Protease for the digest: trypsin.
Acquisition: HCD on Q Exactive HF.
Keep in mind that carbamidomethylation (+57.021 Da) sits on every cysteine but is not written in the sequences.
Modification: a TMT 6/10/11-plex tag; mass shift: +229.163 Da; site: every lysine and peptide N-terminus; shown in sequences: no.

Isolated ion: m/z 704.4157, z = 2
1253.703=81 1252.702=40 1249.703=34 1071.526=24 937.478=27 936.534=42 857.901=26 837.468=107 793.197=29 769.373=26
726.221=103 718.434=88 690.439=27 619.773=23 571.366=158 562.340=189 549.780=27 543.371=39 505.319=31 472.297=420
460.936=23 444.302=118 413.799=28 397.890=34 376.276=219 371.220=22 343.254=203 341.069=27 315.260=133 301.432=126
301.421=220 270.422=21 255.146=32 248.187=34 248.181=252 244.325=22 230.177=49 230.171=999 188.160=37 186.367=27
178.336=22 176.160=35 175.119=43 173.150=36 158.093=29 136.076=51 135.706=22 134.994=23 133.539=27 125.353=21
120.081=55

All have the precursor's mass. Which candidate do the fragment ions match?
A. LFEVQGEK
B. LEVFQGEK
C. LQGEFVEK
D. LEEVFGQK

B, which is LEVFQGEK.

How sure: 99%
Peak labels: imm(F) (120.081); cleaved tag (230.171); a1 (315.260); b1 (343.254); y1 (376.276); a2 (444.302); b2 (472.297); y2 (505.319); a3 (543.371); y3 (562.340); b3 (571.366); a4 (690.439); b4 (718.434); y5 (837.468); y6 (936.534)